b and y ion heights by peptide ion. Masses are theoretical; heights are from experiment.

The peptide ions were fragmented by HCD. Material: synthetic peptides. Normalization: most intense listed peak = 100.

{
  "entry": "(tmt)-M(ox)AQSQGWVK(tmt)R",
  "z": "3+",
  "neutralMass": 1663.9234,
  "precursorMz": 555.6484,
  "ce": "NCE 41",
  "ions": [[175.119, 89, "y1+"], [266.692, 5, "y2++"], [316.226, 5, "y3++"], [377.206, 7, "b1+"], [409.266, 6, "y4++"], [437.777, 8, "y5++"], [448.243, 8, "b2+"], [501.806, 13, "y6++"], [532.377, 7, "y2+"], [545.322, 13, "y7++"], [576.301, 8, "b3+"], [609.351, 19, "y8++"], [631.445, 5, "y3+"], [644.870, 100, "y9++"], [663.333, 4, "b4+"], [817.525, 5, "y4+"], [848.413, 6, "b6+"], [874.546, 15, "y5+"], [1002.605, 6, "y6+"], [1089.637, 15, "y7+"]]
}

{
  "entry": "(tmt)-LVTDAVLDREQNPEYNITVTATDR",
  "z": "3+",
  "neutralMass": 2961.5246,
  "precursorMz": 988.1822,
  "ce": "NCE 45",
  "ions": [[175.119, 100, "y1+"], [290.146, 10, "y2+"], [343.254, 73, "b1+"], [391.194, 9, "y3+"], [442.323, 33, "b2+"], [462.231, 12, "y4+"], [543.370, 9, "b3+"], [563.278, 13, "y5+"], [606.861, 4, "b9++"], [658.397, 83, "b4+"], [662.347, 10, "y6+"], [671.382, 4, "b10++"], [729.434, 61, "b5+"], [735.412, 8, "b11++"], [763.394, 14, "y7+"], [792.433, 23, "b12++"], [828.503, 37, "b6+"], [840.960, 2, "b13++"], [876.479, 8, "y8+"], [905.481, 15, "b14++"], [941.587, 9, "b7+"], [953.966, 5, "y16++"], [987.013, 5, "b15++"], [990.521, 9, "y9+"], [1044.034, 7, "b16++"], [1056.614, 12, "b8+"], [1117.556, 2, "y19++"], [1153.075, 3, "y20++"], [1153.585, 22, "y10+"], [1282.627, 4, "y11+"], [1379.680, 14, "y12+"], [1493.723, 3, "y13+"]]
}

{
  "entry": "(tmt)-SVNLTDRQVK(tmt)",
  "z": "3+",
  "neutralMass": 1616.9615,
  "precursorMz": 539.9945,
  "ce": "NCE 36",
  "ions": [[317.202, 13, "b1+"], [376.276, 75, "y1+"], [380.256, 100, "y4++"], [416.271, 12, "b2+"], [437.769, 6, "y5++"], [475.344, 37, "y2+"], [488.293, 5, "y6++"], [508.290, 35, "b7++"], [530.314, 54, "b3+"], [544.835, 7, "y7++"], [572.320, 11, "b8++"], [601.856, 10, "y8++"], [603.403, 35, "y3+"], [621.854, 11, "b9++"], [643.398, 32, "b4+"], [651.391, 15, "y9++"], [744.445, 17, "b5+"], [859.472, 48, "b6+"], [975.578, 2, "y6+"], [1202.705, 2, "y8+"], [1242.700, 2, "b9+"]]
}

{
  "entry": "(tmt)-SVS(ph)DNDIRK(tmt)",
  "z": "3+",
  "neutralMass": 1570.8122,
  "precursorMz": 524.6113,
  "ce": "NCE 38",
  "ions": [[266.692, 2, "y2++"], [317.202, 3, "b1+"], [323.234, 100, "y3++"], [376.276, 9, "y1+"], [416.271, 2, "b2+"], [437.769, 18, "y5++"], [495.283, 2, "y6++"]]
}

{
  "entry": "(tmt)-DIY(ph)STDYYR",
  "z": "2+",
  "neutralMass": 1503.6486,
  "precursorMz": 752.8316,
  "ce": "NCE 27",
  "ions": [[175.119, 31, "y1+"], [338.182, 11, "y2+"], [345.197, 27, "b1+"], [458.281, 8, "b2+"], [501.246, 100, "y3+"], [616.273, 4, "y4+"], [701.311, 6, "b3+"], [717.320, 3, "y5+"], [788.343, 3, "b4+"], [804.352, 2, "y6+"], [889.391, 2, "b5+"], [1004.418, 49, "b6+"], [1047.382, 4, "y7+"], [1160.466, 8, "y8+"], [1167.481, 10, "b7+"], [1330.544, 8, "b8+"]]
}

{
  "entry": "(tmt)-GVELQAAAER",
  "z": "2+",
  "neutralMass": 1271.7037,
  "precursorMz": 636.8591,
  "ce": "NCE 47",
  "ions": [[175.119, 100, "y1+"], [287.192, 44, "b1+"], [304.162, 8, "y2+"], [375.199, 7, "y3+"], [386.260, 31, "b2+"], [446.236, 6, "y4+"], [515.303, 88, "b3+"], [517.273, 7, "y5+"], [628.387, 30, "b4+"], [645.331, 2, "y6+"], [756.445, 21, "b5+"], [758.416, 8, "y7+"], [827.482, 8, "b6+"], [887.458, 2, "y8+"], [898.520, 3, "b7+"]]
}

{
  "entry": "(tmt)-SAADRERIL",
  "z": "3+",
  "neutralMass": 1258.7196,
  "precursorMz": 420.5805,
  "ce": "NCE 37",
  "ions": [[132.102, 22, "y1+"], [245.186, 4, "y2+"], [317.202, 33, "b1+"], [343.719, 60, "y5++"], [365.706, 17, "b5++"], [388.239, 100, "b2+"], [401.233, 7, "y6++"], [401.287, 17, "y3+"], [430.227, 16, "b6++"], [436.751, 4, "y7++"], [459.276, 37, "b3+"], [472.270, 10, "y8++"], [508.278, 7, "b7++"], [530.330, 26, "y4+"], [574.303, 44, "b4+"], [859.447, 1, "b6+"]]
}

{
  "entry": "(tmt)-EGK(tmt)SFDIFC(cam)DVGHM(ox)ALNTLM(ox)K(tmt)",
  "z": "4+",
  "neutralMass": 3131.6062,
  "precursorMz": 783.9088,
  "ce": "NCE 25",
  "ions": [[376.276, 42, "y1+"], [523.311, 43, "y2+"], [561.813, 34, "b6++"], [591.825, 14, "y8++"], [636.395, 30, "y3+"], [650.998, 36, "b13+++"], [691.890, 12, "b8++"], [700.009, 62, "b14+++"], [723.688, 58, "b15+++"], [737.443, 21, "y4+"], [738.399, 50, "y11++"], [761.383, 100, "b16+++"], [799.397, 54, "b17+++"], [829.418, 78, "b10++"], [833.080, 59, "b18+++"], [851.486, 57, "y5+"], [870.775, 25, "b19+++"], [878.953, 17, "b11++"], [907.463, 28, "b12++"], [919.787, 17, "b20+++"], [964.570, 23, "y6+"], [975.993, 18, "b13++"], [1006.004, 17, "y15++"], [1035.607, 23, "y7+"]]
}

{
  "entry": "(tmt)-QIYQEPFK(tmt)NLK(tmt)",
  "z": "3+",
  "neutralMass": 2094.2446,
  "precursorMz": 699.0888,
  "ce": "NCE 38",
  "ions": [[358.229, 97, "b1+"], [376.276, 60, "y1+"], [471.313, 55, "b2+"], [480.834, 11, "y4++"], [489.360, 23, "y2+"], [554.368, 6, "y5++"], [602.895, 100, "y6++"], [603.403, 80, "y3+"], [634.376, 32, "b3+"], [667.416, 51, "y7++"], [731.445, 12, "y8++"], [746.932, 10, "b8++"], [762.435, 32, "b4+"], [803.953, 14, "b9++"], [812.977, 31, "y9++"], [860.495, 9, "b10++"], [869.519, 25, "y10++"], [891.477, 46, "b5+"], [1135.599, 8, "b7+"], [1204.782, 20, "y6+"], [1333.824, 5, "y7+"]]
}